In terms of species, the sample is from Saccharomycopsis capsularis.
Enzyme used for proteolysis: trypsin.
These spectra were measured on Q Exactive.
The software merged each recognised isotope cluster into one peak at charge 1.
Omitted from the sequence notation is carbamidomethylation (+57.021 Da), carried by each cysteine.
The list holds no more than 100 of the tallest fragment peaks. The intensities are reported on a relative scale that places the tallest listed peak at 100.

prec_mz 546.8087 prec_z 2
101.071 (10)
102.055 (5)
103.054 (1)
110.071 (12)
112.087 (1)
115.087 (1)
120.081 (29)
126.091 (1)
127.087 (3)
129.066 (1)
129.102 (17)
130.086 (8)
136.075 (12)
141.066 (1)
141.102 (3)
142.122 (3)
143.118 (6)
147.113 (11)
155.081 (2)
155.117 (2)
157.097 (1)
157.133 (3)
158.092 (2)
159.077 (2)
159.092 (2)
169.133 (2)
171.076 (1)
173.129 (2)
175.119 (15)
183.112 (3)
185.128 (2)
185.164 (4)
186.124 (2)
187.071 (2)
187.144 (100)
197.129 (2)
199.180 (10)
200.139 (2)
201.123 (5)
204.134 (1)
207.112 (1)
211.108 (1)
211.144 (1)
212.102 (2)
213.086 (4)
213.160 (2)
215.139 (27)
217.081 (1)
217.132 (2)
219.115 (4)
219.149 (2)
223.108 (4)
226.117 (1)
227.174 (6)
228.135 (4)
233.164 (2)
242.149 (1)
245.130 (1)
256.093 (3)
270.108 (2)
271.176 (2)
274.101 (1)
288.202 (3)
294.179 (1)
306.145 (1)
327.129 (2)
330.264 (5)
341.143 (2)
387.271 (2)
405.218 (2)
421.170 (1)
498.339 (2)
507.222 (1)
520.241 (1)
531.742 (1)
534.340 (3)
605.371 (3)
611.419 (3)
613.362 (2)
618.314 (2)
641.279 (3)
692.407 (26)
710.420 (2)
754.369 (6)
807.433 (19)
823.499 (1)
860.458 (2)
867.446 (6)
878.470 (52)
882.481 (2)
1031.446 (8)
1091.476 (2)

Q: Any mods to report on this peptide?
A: Yes. Modification(s): deamidation on N4.

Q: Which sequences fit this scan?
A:
1) TLAN[Deamidated]SAFVIR [99%]

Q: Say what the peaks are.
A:
y1 175.119
y2 288.202
y3 387.271
y4 534.340
y5 605.371
y6 692.407
y7 807.433
y8 878.470
b2 215.139
y1-NH3 158.092
y2-NH3 271.176
y8-H2O 860.458
b2-H2O 197.129
a2 187.144
int. SA-H2O 141.066
int. LA-CO 157.133
int. SA 159.077
int. LA 185.128
int. VI-CO 185.164
int. AN[Deamidated] 187.071
int. VI 213.160
int. AN[Deamidated]S-H2O 256.093
int. AN[Deamidated]S 274.101
int. SAF 306.145
int. N[Deamidated]SAF 421.170
Imm-R-NH3 112.087
Imm-F 120.081

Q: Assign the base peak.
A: m/z 187.144 is assigned as a2, that is, the first 2 residues (TL), charge 1+, minus CO.

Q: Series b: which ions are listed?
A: b2.

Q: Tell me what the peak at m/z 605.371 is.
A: m/z 605.371, ion y5, the last 5 residues (AFVIR), charge 1+.